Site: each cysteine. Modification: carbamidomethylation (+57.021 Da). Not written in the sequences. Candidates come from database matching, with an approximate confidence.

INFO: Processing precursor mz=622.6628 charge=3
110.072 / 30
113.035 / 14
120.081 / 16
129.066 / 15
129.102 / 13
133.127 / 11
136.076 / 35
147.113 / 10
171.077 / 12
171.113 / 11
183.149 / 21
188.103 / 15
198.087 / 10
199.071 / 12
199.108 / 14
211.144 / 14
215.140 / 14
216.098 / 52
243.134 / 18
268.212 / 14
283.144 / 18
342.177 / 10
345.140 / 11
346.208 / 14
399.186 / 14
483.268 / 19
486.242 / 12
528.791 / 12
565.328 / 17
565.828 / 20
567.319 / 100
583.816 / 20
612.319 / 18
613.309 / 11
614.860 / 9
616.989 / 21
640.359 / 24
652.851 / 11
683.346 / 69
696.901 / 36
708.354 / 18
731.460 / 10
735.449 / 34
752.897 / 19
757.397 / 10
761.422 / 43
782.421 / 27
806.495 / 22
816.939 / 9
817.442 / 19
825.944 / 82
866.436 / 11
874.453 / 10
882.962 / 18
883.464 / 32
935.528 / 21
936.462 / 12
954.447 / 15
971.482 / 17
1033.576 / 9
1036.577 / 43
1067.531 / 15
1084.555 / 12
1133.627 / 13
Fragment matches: 825.94 is y14++, 683.35 is y6+, 216.10 is b2+, 761.42 is y13++, 696.90 is y12++, 883.46 is y15++ M+1, 110.07 is immonium H, 782.42 is y7+, 640.36 is y11++, 616.99 is prec-NH3+++, 583.82 is y10++, 483.27 is y4+, 243.13 is int(EL), 882.96 is y15++, 971.48 is b8+, 1067.53 is b9-NH3+, 188.10 is a2+, 954.45 is b8-NH3+, 346.21 is y3+, 215.14 is int(EL-CO), 129.10 is y1-H2O+, 1084.56 is b9+, 199.07 is b2-NH3+, 486.24 is b8++, 345.14 is b3+, 171.11 is int(VA), 198.09 is b2-H2O+, 147.11 is y1+, 874.45 is y15-NH3++, 342.18 is y6++, 816.94 is y14-H2O++
Leading candidate: TNEELLRDLVAEHQAK
How sure: confident
PTMs: none
Monoisotopic mass: 1864.9643 Da
Order not shown by the fragments: R7-D8, A11-E12, Q14-A15

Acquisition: The sample was sourced from Homo sapiens. Cleavage enzyme: trypsin. The data were collected using HCD fragmentation.